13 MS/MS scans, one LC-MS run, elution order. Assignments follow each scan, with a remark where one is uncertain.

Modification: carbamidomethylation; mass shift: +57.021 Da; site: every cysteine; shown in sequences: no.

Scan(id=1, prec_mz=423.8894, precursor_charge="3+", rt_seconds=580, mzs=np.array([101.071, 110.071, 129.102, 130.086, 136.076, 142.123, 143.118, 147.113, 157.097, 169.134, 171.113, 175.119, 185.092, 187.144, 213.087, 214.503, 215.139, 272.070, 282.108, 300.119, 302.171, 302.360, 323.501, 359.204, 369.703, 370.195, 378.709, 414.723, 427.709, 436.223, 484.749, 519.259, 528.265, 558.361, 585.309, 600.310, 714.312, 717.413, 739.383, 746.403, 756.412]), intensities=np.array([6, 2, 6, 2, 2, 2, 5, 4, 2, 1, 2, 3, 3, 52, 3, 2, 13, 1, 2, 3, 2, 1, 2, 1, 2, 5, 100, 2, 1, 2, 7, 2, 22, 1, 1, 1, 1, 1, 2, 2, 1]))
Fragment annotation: none made
Peptide call: unidentified

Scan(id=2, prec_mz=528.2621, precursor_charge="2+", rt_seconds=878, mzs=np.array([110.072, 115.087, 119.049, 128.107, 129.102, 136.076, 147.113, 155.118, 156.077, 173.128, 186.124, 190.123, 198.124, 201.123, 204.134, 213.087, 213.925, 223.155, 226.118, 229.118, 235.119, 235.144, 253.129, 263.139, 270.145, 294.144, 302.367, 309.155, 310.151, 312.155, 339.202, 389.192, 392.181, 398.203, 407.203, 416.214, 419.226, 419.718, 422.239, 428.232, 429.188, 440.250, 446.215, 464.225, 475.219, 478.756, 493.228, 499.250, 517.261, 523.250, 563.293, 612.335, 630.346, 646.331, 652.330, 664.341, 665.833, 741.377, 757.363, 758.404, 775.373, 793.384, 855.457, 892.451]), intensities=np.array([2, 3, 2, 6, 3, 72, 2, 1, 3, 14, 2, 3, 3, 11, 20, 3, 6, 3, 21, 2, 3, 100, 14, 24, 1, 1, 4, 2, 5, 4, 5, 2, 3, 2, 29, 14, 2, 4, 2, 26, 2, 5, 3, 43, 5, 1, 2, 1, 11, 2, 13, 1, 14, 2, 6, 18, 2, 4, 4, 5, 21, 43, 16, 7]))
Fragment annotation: none made
Peptide call: unknown

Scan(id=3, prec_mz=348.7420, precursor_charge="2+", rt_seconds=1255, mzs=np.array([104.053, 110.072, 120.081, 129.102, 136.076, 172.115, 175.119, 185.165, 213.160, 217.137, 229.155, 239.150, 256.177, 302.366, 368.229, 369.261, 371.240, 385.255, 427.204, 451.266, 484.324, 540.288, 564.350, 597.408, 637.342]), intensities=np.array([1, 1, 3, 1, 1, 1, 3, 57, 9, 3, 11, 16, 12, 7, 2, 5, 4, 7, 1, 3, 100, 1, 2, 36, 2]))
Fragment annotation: none made
Peptide call: not identified

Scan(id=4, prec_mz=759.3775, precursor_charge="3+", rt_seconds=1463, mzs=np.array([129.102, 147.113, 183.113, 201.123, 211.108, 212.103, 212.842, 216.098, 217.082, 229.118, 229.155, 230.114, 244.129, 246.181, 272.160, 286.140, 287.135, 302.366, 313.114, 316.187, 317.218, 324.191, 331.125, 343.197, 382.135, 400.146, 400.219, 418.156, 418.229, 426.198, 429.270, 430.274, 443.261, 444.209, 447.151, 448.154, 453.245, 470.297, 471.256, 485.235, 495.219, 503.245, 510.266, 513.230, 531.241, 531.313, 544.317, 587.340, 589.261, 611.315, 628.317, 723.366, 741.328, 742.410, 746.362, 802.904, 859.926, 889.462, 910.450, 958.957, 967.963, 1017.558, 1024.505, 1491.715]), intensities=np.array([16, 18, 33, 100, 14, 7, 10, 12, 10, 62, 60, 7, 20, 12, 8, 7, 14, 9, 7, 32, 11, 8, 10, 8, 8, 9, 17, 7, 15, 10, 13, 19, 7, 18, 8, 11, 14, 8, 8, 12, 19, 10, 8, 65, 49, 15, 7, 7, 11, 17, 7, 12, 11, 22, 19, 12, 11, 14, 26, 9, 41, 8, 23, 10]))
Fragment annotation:
147.11 → y1 +K
246.18 → y2 +V
317.22 → y3 +A
1491.72 → y13
746.36 → y13(2+)
802.90 → y14(2+) +I
859.93 → y15(2+) +N
910.45 → y16(2+) +T
967.96 → y17(2+) +D
1024.51 → y18(2+) +I
229.12 → b2 +EV
129.10 → y1-18
229.16 → y2-17
958.96 → y17-18(2+)
211.11 → b2-18
324.19 → b3-18
201.12 → a2
313.11 → int(DTN-18)
331.13 → int(DTN)
444.21 → int(IDTN)
Peptide call: EVIDTNIEETEKTEQAEAVK - 90%
Elemental formula: C95H158N24O40
Error: +1.7 ppm
Explained intensity: 44%
Species: Legionella pneumophila
Order taken from the database: E1-V2, E8-E17

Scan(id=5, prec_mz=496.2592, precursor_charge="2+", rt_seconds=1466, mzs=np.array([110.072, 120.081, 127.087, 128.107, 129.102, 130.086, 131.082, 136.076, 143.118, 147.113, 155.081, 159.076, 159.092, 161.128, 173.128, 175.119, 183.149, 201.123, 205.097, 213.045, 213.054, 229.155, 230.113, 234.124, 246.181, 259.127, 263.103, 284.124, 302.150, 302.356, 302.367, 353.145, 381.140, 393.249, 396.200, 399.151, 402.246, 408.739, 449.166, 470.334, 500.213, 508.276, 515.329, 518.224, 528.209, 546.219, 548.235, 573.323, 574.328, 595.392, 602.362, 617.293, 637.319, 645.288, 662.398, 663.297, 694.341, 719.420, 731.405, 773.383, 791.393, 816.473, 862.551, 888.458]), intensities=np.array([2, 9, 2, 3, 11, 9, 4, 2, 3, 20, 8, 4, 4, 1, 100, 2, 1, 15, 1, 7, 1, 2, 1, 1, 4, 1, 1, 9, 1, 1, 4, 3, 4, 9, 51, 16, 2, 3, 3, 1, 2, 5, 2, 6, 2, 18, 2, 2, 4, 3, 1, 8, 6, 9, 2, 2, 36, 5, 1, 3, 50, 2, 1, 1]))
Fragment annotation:
147.11 → y1 +K
246.18 → y2 +V
393.25 → y3 +F
508.28 → y4 +D
637.32 → y5 +E
694.34 → y6 +G
791.39 → y7 +P
396.20 → y7(2+)
201.12 → b2 +SI
129.10 → y1-18
130.09 → y1-17
229.16 → y2-17
773.38 → y7-18
173.13 → a2
127.09 → int(PG-28)
155.08 → int(PG)
263.10 → int(DF)
284.12 → int(PGE)
399.15 → int(PGED)
449.17 → int(GEDF)
546.22 → int(PGEDF)
645.29 → int(PGEDFV)
120.08 → Imm-F
Peptide call: SIPGEDFVK - 99%
Elemental formula: C45H70N10O15
Error: +1.6 ppm
Explained intensity: 79%
Species: Legionella pneumophila
Order taken from the database: S1-I2

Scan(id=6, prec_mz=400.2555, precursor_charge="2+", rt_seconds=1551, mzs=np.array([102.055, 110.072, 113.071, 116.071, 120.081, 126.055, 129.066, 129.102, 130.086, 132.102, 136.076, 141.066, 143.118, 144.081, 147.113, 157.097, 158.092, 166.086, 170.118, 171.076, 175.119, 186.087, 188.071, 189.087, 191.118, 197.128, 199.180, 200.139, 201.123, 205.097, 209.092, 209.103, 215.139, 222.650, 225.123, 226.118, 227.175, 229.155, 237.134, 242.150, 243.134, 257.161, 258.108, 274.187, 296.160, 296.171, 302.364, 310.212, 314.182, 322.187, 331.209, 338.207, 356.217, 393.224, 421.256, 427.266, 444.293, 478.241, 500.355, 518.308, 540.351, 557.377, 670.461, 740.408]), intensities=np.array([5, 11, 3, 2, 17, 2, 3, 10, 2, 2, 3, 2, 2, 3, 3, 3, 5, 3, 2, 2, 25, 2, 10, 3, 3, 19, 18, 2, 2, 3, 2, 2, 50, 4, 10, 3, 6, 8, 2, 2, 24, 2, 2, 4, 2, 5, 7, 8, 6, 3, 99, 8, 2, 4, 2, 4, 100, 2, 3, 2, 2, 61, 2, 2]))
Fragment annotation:
175.12 → y1 +R
274.19 → y2 +V
331.21 → y3 +G
444.29 → y4 +L
222.65 → y4(2+)
557.38 → y5 +I
670.46 → y6 +L
243.13 → b2 +EL
356.22 → b3 +I
158.09 → y1-17
257.16 → y2-17
314.18 → y3-17
427.27 → y4-17
540.35 → y5-17
225.12 → b2-18
338.21 → b3-18
102.06 → a1
215.14 → a2
129.10 → int(GV-28)
157.10 → int(GV)
199.18 → int(LI-28)
227.18 → int(LI)
Peptide call: ELILGVR - 55%; or ELIIGVR - 35%
The I/L forms fit the peaks equally well.

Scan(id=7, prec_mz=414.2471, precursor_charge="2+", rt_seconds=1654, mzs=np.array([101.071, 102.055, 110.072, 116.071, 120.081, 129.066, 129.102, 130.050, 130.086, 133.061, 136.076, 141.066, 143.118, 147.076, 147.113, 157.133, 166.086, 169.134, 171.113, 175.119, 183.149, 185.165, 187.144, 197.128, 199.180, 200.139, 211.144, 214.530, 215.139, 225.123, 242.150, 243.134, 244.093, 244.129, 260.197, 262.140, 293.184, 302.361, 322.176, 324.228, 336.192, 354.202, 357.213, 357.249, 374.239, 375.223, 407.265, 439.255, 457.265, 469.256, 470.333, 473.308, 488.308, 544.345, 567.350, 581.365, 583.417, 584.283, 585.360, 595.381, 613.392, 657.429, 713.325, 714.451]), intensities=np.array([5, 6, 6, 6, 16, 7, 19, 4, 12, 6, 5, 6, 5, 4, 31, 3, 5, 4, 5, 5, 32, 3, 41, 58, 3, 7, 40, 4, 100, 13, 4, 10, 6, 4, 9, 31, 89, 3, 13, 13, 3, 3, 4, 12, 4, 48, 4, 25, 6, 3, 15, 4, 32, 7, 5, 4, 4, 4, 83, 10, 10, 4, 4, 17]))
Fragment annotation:
147.11 → y1 +K
262.14 → y2 +D
375.22 → y3 +L
488.31 → y4 +L
585.36 → y5 +P
293.18 → y5(2+)
243.13 → b2 +EL
129.10 → y1-18
130.09 → y1-17
244.13 → y2-18
357.21 → y3-18
567.35 → y5-18
225.12 → b2-18
322.18 → b3-18
102.06 → a1
215.14 → a2
183.15 → int(LP-28)
211.14 → int(LP)
324.23 → int(LPL)
439.26 → int(PLLD)
Peptide call: ELPLLDK - 90%
Elemental formula: C38H66N8O12
Error: -0.4 ppm
Explained intensity: 64%
Order taken from the database: E1-L2

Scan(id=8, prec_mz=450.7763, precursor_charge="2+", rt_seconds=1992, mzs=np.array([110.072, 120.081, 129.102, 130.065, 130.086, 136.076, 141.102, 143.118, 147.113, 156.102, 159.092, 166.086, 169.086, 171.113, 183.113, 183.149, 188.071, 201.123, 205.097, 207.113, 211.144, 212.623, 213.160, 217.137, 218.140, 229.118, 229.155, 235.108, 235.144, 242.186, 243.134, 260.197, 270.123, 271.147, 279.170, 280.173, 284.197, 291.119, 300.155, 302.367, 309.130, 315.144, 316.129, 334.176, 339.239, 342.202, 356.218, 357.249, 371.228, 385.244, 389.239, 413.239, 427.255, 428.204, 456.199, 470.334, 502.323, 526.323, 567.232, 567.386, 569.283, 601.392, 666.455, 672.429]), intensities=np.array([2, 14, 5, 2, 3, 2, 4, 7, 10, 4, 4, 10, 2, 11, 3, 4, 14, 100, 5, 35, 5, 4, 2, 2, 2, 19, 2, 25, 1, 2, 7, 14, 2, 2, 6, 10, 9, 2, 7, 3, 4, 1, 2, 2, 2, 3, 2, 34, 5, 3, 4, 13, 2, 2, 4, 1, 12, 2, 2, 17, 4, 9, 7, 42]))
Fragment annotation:
147.11 → y1 +K
260.20 → y2 +I
389.24 → y3 +E
502.32 → y4 +L
601.39 → y5 +V
672.43 → y6 +A
229.12 → b2 +DI
300.16 → b3 +A
129.10 → y1-18
130.09 → y1-17
242.19 → y2-18
371.23 → y3-18
201.12 → a2
143.12 → int(AV-28)
171.11 → int(AV)
213.16 → int(VL)
243.13 → int(LE)
284.20 → int(IAV)
342.20 → int(VLE)
356.22 → int(LEI)
413.24 → int(AVLE)
Peptide call: DIAVLEIK - 95%
Elemental formula: C41H73N9O13
Error: +5.8 ppm
Explained intensity: 53%
Order taken from the database: D1-I2

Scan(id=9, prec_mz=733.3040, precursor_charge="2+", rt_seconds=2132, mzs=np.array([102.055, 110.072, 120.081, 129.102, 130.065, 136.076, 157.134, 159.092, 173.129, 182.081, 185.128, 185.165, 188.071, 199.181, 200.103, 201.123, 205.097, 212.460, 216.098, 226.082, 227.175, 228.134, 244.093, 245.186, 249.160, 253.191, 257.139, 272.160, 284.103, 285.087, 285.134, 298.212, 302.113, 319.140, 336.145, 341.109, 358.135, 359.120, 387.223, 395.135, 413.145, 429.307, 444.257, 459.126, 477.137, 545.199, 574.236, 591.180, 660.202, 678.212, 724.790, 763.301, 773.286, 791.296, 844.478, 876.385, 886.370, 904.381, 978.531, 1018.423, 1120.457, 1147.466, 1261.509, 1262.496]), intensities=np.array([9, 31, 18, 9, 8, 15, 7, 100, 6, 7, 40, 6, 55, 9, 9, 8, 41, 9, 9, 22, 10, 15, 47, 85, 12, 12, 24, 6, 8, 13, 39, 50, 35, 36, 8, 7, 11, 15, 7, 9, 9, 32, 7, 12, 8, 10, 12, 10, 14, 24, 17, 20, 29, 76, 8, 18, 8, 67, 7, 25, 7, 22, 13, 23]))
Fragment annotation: none made
Peptide call: no confident match

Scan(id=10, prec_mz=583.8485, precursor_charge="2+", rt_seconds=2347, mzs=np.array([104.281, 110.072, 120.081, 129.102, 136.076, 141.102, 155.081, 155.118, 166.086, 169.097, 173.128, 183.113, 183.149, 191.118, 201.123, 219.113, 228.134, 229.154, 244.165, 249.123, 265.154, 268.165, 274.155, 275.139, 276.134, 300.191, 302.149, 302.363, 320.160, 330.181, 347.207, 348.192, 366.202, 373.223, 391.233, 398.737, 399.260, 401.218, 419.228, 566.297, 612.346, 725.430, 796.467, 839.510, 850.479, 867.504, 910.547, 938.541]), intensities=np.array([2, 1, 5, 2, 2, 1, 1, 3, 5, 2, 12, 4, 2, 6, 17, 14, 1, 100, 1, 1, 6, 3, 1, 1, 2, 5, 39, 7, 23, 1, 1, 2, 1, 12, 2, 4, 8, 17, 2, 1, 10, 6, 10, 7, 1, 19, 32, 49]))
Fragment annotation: none made
Peptide call: no confident match

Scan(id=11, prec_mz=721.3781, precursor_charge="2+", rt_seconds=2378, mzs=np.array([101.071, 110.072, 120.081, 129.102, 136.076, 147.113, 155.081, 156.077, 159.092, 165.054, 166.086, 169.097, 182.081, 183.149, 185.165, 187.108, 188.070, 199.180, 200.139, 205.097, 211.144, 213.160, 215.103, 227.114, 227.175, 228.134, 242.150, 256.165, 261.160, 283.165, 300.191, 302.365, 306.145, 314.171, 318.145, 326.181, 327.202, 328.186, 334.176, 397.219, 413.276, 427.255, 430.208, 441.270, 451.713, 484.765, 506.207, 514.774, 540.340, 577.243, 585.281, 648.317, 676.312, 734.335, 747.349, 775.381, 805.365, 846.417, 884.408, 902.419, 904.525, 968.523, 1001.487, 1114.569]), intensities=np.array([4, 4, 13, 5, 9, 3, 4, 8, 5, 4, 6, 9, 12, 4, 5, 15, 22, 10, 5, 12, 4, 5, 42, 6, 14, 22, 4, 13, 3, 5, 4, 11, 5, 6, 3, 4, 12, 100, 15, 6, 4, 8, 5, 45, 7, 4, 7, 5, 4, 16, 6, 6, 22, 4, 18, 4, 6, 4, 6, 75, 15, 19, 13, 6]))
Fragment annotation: none made
Peptide call: not identified

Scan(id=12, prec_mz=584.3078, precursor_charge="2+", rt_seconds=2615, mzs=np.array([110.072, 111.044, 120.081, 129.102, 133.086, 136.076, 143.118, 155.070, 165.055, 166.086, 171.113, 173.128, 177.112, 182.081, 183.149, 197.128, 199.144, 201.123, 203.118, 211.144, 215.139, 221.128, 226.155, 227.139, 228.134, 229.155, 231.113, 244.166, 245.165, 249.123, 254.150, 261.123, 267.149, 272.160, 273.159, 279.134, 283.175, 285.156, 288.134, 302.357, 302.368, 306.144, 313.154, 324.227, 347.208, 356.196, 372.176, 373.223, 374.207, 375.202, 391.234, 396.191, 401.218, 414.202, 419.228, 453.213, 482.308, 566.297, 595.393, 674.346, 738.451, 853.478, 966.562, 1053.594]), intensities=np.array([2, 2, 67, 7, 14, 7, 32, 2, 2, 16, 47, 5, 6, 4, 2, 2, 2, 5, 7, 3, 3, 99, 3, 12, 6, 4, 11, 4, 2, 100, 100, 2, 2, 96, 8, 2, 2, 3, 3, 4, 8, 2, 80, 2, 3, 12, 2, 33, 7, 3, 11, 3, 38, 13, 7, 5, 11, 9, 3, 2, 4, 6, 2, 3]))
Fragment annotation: none made
Peptide call: not identified

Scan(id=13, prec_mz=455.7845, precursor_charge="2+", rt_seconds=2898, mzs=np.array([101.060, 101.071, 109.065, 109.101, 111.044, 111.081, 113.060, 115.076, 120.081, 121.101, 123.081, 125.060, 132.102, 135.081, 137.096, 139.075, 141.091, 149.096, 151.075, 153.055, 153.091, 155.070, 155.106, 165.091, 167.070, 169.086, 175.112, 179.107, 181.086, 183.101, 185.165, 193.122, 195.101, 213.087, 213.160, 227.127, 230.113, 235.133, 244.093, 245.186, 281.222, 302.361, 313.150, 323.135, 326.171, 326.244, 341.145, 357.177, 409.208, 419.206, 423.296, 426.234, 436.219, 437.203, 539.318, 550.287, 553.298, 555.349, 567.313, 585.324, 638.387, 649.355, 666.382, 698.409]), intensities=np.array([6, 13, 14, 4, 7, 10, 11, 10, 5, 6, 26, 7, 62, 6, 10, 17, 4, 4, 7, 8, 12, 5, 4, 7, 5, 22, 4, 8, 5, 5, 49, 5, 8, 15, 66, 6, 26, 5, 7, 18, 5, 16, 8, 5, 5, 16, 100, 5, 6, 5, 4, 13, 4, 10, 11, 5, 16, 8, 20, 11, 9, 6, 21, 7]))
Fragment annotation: none made
Peptide call: no reliable match

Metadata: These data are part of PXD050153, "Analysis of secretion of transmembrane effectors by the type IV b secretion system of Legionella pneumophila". The sample under study is from Legionella pneumophila. The protease used was trypsin. How were the spectra acquired? On Q Exactive, using HCD.